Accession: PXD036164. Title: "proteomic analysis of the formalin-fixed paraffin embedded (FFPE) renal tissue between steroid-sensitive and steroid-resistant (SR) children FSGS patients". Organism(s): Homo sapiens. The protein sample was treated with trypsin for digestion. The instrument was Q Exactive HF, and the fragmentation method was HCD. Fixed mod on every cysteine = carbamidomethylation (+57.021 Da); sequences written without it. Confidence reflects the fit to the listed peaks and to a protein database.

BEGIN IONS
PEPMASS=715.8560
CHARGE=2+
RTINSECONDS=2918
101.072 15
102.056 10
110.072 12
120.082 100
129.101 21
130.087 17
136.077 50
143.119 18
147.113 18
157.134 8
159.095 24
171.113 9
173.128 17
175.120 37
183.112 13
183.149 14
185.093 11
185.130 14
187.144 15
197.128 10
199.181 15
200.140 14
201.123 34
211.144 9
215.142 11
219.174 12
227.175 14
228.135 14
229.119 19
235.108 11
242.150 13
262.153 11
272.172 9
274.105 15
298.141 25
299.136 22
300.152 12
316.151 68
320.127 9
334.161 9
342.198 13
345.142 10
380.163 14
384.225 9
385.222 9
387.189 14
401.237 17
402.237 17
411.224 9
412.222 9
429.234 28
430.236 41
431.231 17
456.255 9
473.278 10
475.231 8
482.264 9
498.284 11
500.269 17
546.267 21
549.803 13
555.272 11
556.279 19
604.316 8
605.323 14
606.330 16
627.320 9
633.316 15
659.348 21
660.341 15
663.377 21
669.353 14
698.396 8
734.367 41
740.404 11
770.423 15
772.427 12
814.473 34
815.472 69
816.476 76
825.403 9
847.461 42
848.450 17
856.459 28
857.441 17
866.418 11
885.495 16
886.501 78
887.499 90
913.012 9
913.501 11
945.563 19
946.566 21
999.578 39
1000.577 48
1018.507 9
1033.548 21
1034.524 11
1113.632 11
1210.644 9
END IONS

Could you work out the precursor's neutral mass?
1429.697 Da = 2 × (m/z − 1.00728).

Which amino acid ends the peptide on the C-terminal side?
Arginine, i.e. R.

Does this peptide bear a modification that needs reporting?
No, none.

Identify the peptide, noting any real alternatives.
YSFWLTTVEER (99%)

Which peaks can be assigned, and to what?
102.06  E immonium
120.08  F immonium
136.08  Y immonium
175.12  y1
380.16  b3-H2O
633.32  y5
734.37  y6
847.46  y7
1033.55  y8

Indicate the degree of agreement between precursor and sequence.
m/z calculated: 715.8512. Resulting error: +6.8 ppm.

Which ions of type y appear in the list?
y1, y5, y6, y7 and y8.

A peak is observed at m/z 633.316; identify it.
The annotation at m/z 633.316 is y5, which stands for the last 5 residues (TVEER), charge 1+.

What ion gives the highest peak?
That peak, m/z 120.082, is F immonium: the immonium ion of phenylalanine.